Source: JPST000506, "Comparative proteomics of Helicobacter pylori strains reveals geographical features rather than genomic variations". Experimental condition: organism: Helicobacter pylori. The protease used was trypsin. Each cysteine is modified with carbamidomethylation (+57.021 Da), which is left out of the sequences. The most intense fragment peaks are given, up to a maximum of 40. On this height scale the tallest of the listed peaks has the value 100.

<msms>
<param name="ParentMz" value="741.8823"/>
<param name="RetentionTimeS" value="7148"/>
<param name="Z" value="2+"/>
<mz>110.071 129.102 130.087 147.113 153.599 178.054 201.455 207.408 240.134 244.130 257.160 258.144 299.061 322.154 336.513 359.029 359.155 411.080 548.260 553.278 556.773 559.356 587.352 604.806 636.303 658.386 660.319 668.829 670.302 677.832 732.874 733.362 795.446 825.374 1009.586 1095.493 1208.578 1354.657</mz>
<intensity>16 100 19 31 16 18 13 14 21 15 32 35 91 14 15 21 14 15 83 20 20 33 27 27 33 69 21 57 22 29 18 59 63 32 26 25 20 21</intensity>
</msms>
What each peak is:
m/z 147.113: y1
m/z 587.352: y5
m/z 658.386: y6
m/z 795.446: y7
m/z 1009.586: y9
m/z 1354.657: y12
m/z 677.832: y12²⁺
m/z 244.130: b2
m/z 359.155: b3
m/z 825.374: b7
m/z 1095.493: b10
m/z 548.260: b10²⁺
m/z 1208.578: b11
m/z 604.806: b11²⁺
m/z 668.829: b12²⁺
m/z 129.102: y1-H2O
m/z 130.087: y1-NH3
m/z 257.160: y2-H2O
m/z 258.144: y2-NH3
m/z 670.302: b6-H2O
m/z 660.319: b12-NH3²⁺
m/z 732.874: parent-H2O²⁺
m/z 733.362: parent-NH3²⁺
m/z 110.071: imm. H
Leading candidate: KDDDTLHAAQLQK
Match probability: 99%
Modified residues: none
Formula: C62H103N19O23
Share of listed intensity explained: 72%
Bonds covered: 10 of 12
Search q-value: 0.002
Stretches of unproven order: T5-L6, A9-Q10